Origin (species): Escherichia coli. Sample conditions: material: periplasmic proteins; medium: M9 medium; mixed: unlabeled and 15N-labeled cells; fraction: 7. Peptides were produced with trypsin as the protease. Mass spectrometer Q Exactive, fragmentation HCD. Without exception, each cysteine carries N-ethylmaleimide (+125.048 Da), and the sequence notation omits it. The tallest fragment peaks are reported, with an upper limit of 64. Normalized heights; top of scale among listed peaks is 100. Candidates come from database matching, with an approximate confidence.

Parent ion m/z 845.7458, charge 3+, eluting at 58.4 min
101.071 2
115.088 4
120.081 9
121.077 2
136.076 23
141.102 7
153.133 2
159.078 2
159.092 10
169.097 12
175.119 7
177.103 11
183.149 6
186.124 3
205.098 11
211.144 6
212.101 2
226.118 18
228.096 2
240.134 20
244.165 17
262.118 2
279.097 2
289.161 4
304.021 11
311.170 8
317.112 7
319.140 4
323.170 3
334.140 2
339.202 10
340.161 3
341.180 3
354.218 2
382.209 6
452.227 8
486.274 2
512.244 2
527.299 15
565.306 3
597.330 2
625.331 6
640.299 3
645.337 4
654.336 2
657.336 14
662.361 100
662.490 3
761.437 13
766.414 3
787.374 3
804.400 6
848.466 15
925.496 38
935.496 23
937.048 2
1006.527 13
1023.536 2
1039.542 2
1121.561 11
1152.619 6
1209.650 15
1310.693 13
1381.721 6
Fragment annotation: {"imm. Q": 101.071, "imm. F": 120.081, "imm. Y": 136.076, "int. GT": 159.078, "y1": 175.119, "a2": 177.103, "int. PL-28": 183.149, "b2": 205.098, "int. PL": 211.144, "int. NP": 212.101, "int. PQ": 226.118, "int. FN": 262.118, "int. YD": 279.097, "y2": 289.161, "b3": 319.140, "y5-17(2+)": 323.170, "int. PQL": 339.202, "int. NPQ": 340.161, "y3": 452.227, "int. PQLF": 486.274, "y4": 565.306, "y5-17": 645.337, "b6": 657.336, "y5": 662.361, "y6": 761.437, "b7-17": 787.374, "b7": 804.400, "y7": 848.466, "y8": 935.496, "y9": 1006.527, "y10": 1121.561}
Best candidate: GFNPQLFTSGTTYDASSVPLYNR - confident
Mods: none; Error: +3.1 ppm; Matched intensity: 59%; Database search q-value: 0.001; Source protein: Dipeptide-binding protein (dppA, P23847); Protein positions: 41-63; Organism: Escherichia coli; Specificity: one end was not made by the enzyme; Residues whose order the peaks leave open: G1-F2, P4-L6, T8-Y13